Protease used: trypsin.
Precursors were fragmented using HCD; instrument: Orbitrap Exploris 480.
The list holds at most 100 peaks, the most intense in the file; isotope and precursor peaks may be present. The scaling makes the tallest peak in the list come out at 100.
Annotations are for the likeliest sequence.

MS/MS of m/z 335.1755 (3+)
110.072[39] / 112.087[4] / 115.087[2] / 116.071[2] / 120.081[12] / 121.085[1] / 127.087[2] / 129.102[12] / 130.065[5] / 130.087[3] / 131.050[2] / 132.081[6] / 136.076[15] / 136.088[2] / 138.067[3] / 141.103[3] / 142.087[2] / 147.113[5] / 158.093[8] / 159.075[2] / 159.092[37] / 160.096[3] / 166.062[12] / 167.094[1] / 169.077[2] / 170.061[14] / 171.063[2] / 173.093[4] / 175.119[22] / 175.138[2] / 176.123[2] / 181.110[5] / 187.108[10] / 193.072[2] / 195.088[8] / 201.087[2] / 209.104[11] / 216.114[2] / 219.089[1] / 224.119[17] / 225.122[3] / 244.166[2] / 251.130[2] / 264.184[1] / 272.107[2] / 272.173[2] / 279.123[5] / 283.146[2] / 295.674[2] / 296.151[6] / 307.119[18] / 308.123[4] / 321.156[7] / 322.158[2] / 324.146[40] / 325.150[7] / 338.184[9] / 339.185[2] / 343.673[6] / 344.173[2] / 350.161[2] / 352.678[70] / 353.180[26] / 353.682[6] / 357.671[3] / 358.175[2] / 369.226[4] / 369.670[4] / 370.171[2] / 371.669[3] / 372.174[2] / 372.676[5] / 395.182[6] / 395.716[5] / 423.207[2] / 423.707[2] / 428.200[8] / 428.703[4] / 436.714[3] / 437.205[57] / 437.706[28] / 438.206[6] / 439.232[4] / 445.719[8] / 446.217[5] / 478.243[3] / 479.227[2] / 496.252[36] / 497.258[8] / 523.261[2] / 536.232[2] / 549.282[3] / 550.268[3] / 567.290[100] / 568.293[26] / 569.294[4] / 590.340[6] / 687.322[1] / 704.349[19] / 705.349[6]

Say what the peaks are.
y1 175.119, y2 338.184, y3 439.232, y4 496.252, y5 567.290, y6 704.349, y6²⁺ 352.678, y7²⁺ 445.719, b5²⁺ 283.146, y1-NH3 158.093, y2-NH3 321.156, y4-H2O 478.243, y4-NH3 479.227, y5-H2O 549.282, y5-NH3 550.268, y6-NH3 687.322, y6-H2O²⁺ 343.673, y7-H2O²⁺ 436.714, y7-NH3²⁺ 437.205, GT internal 159.075, HA-CO internal 181.110, HA internal 209.104, WH-CO internal 296.151, WH internal 324.146, WHA internal 395.182, immonium H 110.072, immonium R-NH3 112.087, immonium Y 136.076, immonium W 159.092, immonium W M+1 160.096, y1 M+1 176.123, y2-NH3 M+1 322.158, WH internal M+1 325.150, y2 M+1 339.185, y6-H2O²⁺ M+1 344.173, y6²⁺ M+1 353.180, y6²⁺ M+2 353.682, y7-NH3²⁺ M+1 437.706, y7-NH3²⁺ M+2 438.206, y7²⁺ M+1 446.217, y4 M+1 497.258, y5 M+1 568.293, y5 M+2 569.294, y6 M+1 705.349

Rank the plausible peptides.
IWHAGTYR 0.99

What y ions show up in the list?
y1, y2, y3, y4, y5, y6 and y7.

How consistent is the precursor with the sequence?
We calculate m/z 335.1751, so the error is +1.1 ppm.

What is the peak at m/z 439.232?
The peak at m/z 439.232 is the ion y3, which here means the last 3 residues (TYR), charge 1+.